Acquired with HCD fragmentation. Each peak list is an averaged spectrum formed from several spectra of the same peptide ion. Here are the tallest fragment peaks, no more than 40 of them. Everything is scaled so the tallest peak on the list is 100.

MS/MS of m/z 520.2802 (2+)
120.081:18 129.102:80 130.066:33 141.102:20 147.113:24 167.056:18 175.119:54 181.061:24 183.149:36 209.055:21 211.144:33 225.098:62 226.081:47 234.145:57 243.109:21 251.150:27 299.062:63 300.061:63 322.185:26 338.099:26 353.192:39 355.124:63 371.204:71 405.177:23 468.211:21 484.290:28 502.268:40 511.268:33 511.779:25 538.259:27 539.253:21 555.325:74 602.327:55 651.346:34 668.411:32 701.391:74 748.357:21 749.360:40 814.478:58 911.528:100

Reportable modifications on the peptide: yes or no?
None.

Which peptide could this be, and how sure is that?
QNELALHSK - 99%

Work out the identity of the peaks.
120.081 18 none
129.102 80 y1-H2O
130.066 33 none
141.102 20 none
147.113 24 y1
167.056 18 none
175.119 54 none
181.061 24 none
183.149 36 none
209.055 21 none
211.144 33 none
225.098 62 b2-H2O
226.081 47 b2-NH3
234.145 57 y2
243.109 21 b2
251.150 27 int(LH)
299.062 63 none
300.061 63 none
322.185 26 int(ALH)
338.099 26 none
353.192 39 y3-H2O
355.124 63 b3-NH3
371.204 71 y3
405.177 23 none
468.211 21 b4-NH3
484.290 28 y4
502.268 40 none
511.268 33 none
511.779 25 none
538.259 27 b5-H2O
539.253 21 b5-NH3
555.325 74 y5
602.327 55 none
651.346 34 b6-H2O
668.411 32 y6
701.391 74 none
748.357 21 none
749.360 40 none
814.478 58 none
911.528 100 none

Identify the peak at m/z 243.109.
The annotation at m/z 243.109 is b2, which stands for the first 2 residues (QN), charge 1+.